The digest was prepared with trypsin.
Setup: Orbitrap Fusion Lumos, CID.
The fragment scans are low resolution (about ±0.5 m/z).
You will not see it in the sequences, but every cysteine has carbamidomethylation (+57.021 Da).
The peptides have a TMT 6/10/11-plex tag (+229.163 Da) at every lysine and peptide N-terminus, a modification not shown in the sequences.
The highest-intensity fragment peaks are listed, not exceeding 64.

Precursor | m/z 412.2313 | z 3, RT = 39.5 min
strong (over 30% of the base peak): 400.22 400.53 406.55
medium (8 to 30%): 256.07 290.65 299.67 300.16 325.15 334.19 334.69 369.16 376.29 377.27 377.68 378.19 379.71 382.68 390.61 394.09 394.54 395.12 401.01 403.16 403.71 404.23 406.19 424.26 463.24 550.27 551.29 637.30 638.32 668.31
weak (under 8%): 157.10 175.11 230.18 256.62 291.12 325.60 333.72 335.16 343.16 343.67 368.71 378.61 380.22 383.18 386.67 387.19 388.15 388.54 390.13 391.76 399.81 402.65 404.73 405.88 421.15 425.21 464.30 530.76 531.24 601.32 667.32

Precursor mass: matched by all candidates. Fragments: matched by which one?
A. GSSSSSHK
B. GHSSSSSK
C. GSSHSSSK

Option B.

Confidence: confident, 99%
Peak assignments:
463.24 y2
290.65 b4-H2O 2+
550.27 y3
637.30 y4
334.19 b5-H2O 2+
376.29 y1
424.26 b2
299.67 b4 2+
377.68 b6-H2O 2+
256.07 b3 2+
551.29 y3 M+1
343.16 b5 2+
386.67 b6 2+
464.30 y2 M+1
667.32 b5-H2O
425.21 b2 M+1